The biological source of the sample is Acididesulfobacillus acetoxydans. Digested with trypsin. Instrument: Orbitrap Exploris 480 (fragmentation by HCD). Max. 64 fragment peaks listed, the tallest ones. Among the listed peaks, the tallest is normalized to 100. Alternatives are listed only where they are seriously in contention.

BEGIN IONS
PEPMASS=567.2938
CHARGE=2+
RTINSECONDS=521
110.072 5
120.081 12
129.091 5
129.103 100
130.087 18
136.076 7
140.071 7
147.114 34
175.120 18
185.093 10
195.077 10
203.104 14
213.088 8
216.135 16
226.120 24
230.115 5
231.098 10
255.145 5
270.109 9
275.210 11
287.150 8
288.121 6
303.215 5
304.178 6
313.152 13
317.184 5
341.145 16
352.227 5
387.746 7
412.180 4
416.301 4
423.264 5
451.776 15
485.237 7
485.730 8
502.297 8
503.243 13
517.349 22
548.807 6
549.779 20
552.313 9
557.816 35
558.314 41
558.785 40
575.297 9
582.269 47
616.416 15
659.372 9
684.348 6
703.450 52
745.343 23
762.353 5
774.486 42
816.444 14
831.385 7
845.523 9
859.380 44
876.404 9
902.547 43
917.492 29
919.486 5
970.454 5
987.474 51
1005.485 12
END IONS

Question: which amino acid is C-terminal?
It is lysine (K).

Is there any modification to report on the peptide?
None to report.

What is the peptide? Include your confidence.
{"FRYDYNKK": 0.99}

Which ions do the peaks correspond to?
147.11: y1 | 275.21: y2 | 552.31: y4 | 304.18: b2 | 582.27: b4 | 859.38: b6 | 987.47: b7 | 129.10: y1-H2O | 130.09: y1-NH3 | 287.15: b2-NH3 | 970.45: b7-NH3 | 485.24: b7-H2O²⁺ | 485.73: b7-NH3²⁺ | 831.39: a6 | 558.79: p-NH3²⁺ | 120.08: immonium F | 136.08: immonium Y
Likely co-fragmented peptide: ETGAASVTLKR, charge 2, m/z 566.82; its peaks: 175.12: y1 | 231.10: b2 | 288.12: b3 | 303.22: y2 | 416.30: y3 | 517.35: y4 | 616.42: y5 | 703.45: y6 | 774.49: y7 | 845.52: y8 | 902.55: y9